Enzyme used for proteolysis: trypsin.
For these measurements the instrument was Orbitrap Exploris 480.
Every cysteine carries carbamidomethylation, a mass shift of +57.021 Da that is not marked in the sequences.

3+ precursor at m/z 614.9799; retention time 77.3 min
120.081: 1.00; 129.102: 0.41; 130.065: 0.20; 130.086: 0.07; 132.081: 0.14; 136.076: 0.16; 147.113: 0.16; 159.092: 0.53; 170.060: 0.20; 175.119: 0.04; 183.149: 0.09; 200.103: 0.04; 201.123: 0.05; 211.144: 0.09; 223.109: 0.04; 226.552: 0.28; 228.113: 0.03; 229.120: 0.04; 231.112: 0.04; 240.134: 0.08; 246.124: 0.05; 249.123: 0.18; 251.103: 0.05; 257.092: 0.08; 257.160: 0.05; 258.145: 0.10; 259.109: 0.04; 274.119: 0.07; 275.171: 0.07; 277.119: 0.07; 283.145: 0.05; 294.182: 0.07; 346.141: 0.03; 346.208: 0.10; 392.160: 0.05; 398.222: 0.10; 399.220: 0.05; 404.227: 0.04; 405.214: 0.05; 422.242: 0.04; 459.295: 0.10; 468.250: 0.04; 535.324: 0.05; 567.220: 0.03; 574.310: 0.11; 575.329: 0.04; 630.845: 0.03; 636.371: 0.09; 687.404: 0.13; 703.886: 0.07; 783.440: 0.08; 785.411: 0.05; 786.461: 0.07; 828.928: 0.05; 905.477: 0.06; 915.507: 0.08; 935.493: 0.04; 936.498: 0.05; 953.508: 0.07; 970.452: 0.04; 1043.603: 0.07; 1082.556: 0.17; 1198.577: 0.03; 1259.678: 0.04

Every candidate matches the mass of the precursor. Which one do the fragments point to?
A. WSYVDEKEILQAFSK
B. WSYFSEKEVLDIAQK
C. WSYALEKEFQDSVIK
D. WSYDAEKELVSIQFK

B
Series b and y, matched ions: 5 for A, 14 for B, 5 for C and 8 for D.

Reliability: 99%
Peak annotations: {"120.081": "immonium F", "159.092": "immonium W", "129.102": "y1-H2O", "136.076": "immonium Y", "147.113": "y1", "687.404": "y6", "574.310": "y5", "258.145": "y2-NH3", "459.295": "y4", "346.208": "y3", "915.507": "y8", "130.086": "y1-NH3", "274.119": "b2", "786.461": "y7", "703.886": "y12²⁺", "275.171": "y2", "1043.603": "y9", "828.928": "y14²⁺", "257.160": "y2-H2O", "246.124": "a2", "201.123": "int(EV-CO)", "785.411": "y13²⁺", "251.103": "int(SY)", "1259.678": "y11", "229.120": "int(EV)", "223.109": "int(SY-CO)", "200.103": "int(AQ)"}